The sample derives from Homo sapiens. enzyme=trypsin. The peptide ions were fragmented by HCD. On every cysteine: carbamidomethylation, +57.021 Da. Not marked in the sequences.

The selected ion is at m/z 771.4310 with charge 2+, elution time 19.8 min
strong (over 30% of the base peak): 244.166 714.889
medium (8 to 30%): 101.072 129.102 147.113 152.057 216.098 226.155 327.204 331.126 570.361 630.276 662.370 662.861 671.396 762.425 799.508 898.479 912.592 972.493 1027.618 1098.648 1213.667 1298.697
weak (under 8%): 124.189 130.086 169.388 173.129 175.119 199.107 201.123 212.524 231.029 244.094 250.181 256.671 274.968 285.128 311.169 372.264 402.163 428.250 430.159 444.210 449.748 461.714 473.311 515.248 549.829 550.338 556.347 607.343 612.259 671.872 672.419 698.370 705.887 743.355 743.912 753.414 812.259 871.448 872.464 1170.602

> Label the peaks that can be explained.
y(1) +K = 147.113 | y(2) +P = 244.166 | y(3) +K = 372.264 | y(4) +T = 473.311 | y(5) +P = 570.361 | y(6) +T = 671.396 | y(7) +K = 799.508 | y(8) +L = 912.592 | y(9) +D = 1027.618 | y(10) +A = 1098.648 | y(10)++ = 549.829 | y(11) +D = 1213.667 | y(11)++ = 607.343 | y(13)++ +SQ = 714.889 | b(2) +IS = 201.123 | b(4) +QD = 444.210 | b(5) +A = 515.248 | b(6) +D = 630.276 | b(7) +L = 743.355 | b(8) +K = 871.448 | b(9) +T = 972.493 | b(11) +PT = 1170.602 | b(12) +K = 1298.697 | b(13)++ +P = 698.370 | y(1)-H2O = 129.102 | y(1)-NH3 = 130.086 | y(2)-H2O = 226.155 | y(12)-H2O++ = 662.370 | y(12)-NH3++ = 662.861 | y(13)-H2O++ = 705.887 | b(3)-H2O = 311.169 | b(6)-H2O = 612.259 | a(2) = 173.129 | precursor-H2O++ = 762.425 | internal-TP = 199.107 | internal-SQ = 216.098 | internal-QD = 244.094 | internal-KTP = 327.204 | internal-SQD = 331.126 | internal-SQDA = 402.163 | internal-ADLK = 428.250 | internal-QDAD = 430.159 | imm(Q) = 101.072

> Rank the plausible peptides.
ISQDADLKTPTKPK
Confidence: 99%
Other candidates: nothing close

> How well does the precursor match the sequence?
The mass error is +0.9 ppm, as the calculated m/z is 771.4303.